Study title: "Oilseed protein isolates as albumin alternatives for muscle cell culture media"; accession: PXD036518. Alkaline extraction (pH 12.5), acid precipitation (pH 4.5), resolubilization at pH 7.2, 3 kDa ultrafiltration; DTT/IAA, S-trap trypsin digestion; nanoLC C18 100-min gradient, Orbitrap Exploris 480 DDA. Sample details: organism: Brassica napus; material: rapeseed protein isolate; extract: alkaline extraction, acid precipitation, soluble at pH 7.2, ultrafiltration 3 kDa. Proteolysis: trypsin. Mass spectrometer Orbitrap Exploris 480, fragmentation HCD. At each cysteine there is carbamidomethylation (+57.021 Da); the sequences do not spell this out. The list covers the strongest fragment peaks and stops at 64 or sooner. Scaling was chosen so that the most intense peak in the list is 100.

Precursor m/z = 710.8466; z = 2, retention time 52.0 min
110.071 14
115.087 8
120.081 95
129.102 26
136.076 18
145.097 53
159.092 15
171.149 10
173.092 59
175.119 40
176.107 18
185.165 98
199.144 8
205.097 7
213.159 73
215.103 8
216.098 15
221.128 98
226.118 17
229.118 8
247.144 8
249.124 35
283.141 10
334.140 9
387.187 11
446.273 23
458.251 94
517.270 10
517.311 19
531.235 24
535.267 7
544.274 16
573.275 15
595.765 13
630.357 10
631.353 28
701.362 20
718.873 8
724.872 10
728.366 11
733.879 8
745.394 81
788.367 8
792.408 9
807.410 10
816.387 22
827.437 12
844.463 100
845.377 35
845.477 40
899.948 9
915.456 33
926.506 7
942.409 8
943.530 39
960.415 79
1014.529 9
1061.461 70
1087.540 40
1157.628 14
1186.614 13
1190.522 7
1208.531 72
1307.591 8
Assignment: IVFTN[Deamidated]GSQDPWR, near certain
Modifications: deamidation on N5; Chemical formula: C64H93N17O20; Mass error: +0.3 ppm; Share of listed intensity explained: 49%; Backbone bonds with an ion: 8 of 11; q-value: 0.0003; Precursor neutral mass: 1419.679 Da; Order taken from the database: N5-G6, S7-Q8, P10-W11
Identified fragments: int. FT-CO 221.128; a2+ 185.165; immonium F 120.081; y3+ 458.251; y8+ 960.415; b2+ 213.159; y10+ 1208.531; y9+ 1061.461; y1+ 175.119; int. FT 249.124; y9++ 531.235; y4+ 573.275; immonium W 159.092; int. SQ 216.098; y10-H2O++ 595.765; y11+ 1307.591; int. VF 247.144; y8-H2O+ 942.409; y6+ 788.367; y10-H2O+ 1190.522